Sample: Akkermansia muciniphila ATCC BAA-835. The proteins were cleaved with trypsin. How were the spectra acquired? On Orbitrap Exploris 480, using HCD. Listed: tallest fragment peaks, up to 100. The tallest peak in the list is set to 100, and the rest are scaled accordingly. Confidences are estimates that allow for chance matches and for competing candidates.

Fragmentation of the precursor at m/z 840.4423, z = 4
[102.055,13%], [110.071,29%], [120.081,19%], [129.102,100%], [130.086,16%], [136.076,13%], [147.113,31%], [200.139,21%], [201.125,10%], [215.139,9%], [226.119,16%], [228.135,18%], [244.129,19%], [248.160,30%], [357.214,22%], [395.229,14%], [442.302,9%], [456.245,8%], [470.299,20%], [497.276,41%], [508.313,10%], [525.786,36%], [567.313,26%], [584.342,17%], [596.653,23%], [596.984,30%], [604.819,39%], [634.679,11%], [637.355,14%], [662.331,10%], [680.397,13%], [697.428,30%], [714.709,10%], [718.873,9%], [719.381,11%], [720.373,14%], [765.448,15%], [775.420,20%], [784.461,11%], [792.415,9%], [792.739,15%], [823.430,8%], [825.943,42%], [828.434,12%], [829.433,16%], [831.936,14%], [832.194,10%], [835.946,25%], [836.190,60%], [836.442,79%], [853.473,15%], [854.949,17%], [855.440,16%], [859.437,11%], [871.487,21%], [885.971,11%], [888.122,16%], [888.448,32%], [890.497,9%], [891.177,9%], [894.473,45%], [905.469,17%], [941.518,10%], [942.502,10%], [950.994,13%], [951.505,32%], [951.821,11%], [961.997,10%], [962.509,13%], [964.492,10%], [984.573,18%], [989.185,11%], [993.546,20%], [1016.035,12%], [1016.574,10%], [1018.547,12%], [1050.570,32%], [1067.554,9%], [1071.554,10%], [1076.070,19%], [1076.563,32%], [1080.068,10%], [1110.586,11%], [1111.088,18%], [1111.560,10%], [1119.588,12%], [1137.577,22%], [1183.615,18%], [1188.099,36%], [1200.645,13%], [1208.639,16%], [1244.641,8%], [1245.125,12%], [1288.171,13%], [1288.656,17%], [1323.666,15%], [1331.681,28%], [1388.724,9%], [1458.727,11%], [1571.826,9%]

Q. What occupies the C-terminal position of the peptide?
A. Lysine, i.e. K.

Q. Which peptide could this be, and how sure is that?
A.
#1 KDLLNISSLTDEEIHTLLDSAGPMKELFTK	99%

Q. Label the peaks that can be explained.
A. 102.055 Imm-E; 110.071 Imm-H; 120.081 Imm-F; 129.102 y1-H2O+; 130.086 y1-NH3+; 147.113 y1+; 200.139 int. LN-CO; 201.125 int. IS; 215.139 int. LT; 226.119 b2-H2O+; 228.135 int. LN; 244.129 b2+; 248.160 y2+; 357.214 b3+; 395.229 y3+; 442.302 a4+; 456.245 int. DLLN; 470.299 b4+; 497.276 y8++; 508.313 y4+; 525.786 y9++; 567.313 b5-NH3+; 584.342 b5+; 596.653 y16+++; 596.984 y16+++ iso1; 604.819 y11++; 637.355 y5+; 662.331 y12++; 680.397 b6-NH3+; 697.428 b6+; 718.873 y13++; 719.381 y13++ iso1; 720.373 y19+++; 765.448 y6+; 775.420 y14++; 784.461 b7+; 825.943 y15++; 835.946 precursor-H2O++++; 836.190 precursor-NH3++++; 836.442 precursor-NH3++++ iso1; 853.473 b8-H2O+; 854.949 b15++; 871.487 b8+; 885.971 y16-NH3++; 888.122 y24+++; 894.473 y16++; 905.469 b16++; 942.502 y17-NH3++; 961.997 b17++; 984.573 b9+; 993.546 y8+; 1018.547 b18++; 1050.570 y9+; 1067.554 b19-NH3++; 1071.554 b29+++; 1076.070 b19++; 1076.563 b19++ iso1; 1080.068 y19++; 1110.586 b20-H2O++; 1111.088 b20-H2O++ iso1; 1119.588 b20++; 1137.577 y20++; 1183.615 b22++; 1188.099 y21++; 1200.645 b11+; 1208.639 y11+; 1244.641 y22++; 1288.171 y23++; 1288.656 b24-H2O++; 1323.666 y12+; 1331.681 y24++; 1458.727 b13+; 1571.826 b14+

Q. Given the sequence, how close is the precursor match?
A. The expected m/z is 840.4417, making the error +0.7 ppm.